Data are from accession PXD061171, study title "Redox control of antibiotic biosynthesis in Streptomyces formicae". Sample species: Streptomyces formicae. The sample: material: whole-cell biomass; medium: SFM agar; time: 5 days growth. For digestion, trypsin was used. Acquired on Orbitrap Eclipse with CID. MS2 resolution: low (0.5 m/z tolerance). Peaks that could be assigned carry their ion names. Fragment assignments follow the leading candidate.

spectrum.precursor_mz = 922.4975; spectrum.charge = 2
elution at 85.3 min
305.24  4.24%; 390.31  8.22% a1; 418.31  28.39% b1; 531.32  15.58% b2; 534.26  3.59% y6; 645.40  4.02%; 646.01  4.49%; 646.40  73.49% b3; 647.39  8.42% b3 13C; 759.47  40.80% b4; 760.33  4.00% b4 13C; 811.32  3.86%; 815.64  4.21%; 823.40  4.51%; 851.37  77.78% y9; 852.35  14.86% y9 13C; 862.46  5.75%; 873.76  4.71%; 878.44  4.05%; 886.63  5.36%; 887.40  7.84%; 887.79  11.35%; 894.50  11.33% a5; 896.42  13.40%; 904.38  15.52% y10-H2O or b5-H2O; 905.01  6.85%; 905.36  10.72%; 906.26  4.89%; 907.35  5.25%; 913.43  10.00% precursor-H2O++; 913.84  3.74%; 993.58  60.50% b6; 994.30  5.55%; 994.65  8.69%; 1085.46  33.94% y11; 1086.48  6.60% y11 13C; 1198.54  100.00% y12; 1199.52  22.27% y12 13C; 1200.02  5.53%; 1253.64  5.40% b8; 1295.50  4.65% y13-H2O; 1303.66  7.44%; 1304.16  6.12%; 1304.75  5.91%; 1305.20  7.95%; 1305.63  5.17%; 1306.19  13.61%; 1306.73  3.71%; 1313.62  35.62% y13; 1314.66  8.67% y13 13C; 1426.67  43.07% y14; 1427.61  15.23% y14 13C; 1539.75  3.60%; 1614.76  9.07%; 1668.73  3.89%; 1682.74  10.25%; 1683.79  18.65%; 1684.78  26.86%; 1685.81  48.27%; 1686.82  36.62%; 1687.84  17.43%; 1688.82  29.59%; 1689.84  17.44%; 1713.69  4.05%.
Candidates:
#1 [TMTpro]-LLDLYAPYGSGSGAR, 0.99
Theoretical neutral mass: 1842.9801 Da
Mass error: +0.2 ppm
Protein match: cAMP-binding proteins-catabolite gene activator and regulatory subunit of cAMP-dependent protein kinase (KY5_7547, A0A291QM98)
Observed mass: 1842.980 Da
Order not shown by the fragments: Y5-A6, P7-Y8, S10-R15